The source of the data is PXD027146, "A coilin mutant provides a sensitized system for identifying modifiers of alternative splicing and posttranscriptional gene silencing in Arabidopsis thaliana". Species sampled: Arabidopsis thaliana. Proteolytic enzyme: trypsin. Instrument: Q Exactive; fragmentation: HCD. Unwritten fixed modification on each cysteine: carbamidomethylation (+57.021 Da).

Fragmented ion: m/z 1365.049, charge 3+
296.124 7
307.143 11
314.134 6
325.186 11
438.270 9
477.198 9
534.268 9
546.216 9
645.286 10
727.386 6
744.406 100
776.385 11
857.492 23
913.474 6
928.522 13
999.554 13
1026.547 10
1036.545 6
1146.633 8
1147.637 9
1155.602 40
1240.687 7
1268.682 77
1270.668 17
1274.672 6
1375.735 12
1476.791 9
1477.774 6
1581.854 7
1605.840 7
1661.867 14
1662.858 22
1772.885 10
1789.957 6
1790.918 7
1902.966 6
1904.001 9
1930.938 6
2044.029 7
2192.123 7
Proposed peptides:
  AESDLRQLLEIPSEYSVLFLQGGATTQFAALPLNLCK: 0.99
Chemical formula: C184H294N46O57S
Calculated mass: 4092.1242 Da
Bonds covered: 18 of 36
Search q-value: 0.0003
Peak assignments: 307.143: y2 | 534.268: y4 | 744.406: y6 | 857.492: y7 | 928.522: y8 | 999.554: y9 | 1146.633: y10 | 1274.672: y11 | 1375.735: y12 | 1476.791: y13 | 1661.867: y16 | 1789.957: y17 | 913.474: b8 | 1026.547: b9 | 1155.602: b10 | 1268.682: b11 | 1930.938: b17 | 2044.029: b18 | 727.386: y6-17 | 1772.885: y17-17 | 1581.854: y29-18^2 | 1240.687: a11 | 1902.966: a17 | 296.124: int. PSE-18 | 314.134: int. PSE | 325.186: int. PLN | 438.270: int. LPLN | 477.198: int. PSEY | 1147.637: y10 iso1 | 1662.858: y16 iso1